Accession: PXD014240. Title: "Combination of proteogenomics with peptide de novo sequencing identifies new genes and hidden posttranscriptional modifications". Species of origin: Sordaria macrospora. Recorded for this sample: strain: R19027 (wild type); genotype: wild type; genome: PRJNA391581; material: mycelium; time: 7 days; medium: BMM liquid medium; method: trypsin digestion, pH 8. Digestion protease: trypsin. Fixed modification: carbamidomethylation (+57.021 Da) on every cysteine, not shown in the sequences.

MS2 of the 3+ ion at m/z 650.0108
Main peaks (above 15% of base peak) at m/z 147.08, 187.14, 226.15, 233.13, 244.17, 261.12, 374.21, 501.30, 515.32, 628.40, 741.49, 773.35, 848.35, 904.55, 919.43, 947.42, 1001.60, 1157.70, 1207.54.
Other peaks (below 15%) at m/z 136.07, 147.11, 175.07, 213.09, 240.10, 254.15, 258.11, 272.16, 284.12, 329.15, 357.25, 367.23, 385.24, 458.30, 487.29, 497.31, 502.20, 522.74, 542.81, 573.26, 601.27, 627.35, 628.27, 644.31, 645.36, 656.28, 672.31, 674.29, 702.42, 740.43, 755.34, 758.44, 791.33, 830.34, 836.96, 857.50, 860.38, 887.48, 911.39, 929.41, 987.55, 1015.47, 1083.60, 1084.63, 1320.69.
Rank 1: SSTAGSHYGVPYLLGTLPK, 99%
Formula: C89H138N22O27; Explained intensity: 79%; Cleavages seen: 14 of 18; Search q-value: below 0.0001; Observed mass: 1947.011 Da
Annotated peaks:
* 136.07 = immonium Y
* 147.08 = a(2)
* 147.11 = y(1)
* 175.07 = b(2)
* 226.15 = y(2)-H2O
* 233.13 = int PY-CO
* 244.17 = y(2)
* 254.15 = int GVP
* 258.11 = b(3)-H2O
* 261.12 = int PY
* 272.16 = int LGT
* 329.15 = b(4)-H2O
* 357.25 = y(3)
* 374.21 = int PYL
* 385.24 = int LLGT
* 458.30 = y(4)
* 487.29 = int PYLL
* 497.31 = y(5)-H2O
* 501.30 = y(9)(2+)
* 515.32 = y(5)
* 522.74 = b(11)(2+)
* 628.27 = b(7)
* 628.40 = y(6)
* 645.36 = int PYLLGT
* 741.49 = y(7)
* 791.33 = b(8)
* 830.34 = b(9)-H2O
* 836.96 = y(16)(2+)
* 848.35 = b(9)
* 887.48 = y(17)(2+)
* 904.55 = y(8)
* 919.43 = a(10)
* 929.41 = b(10)-H2O
* 947.42 = b(10)
* 1001.60 = y(9)
* 1157.70 = y(11)
* 1207.54 = b(12)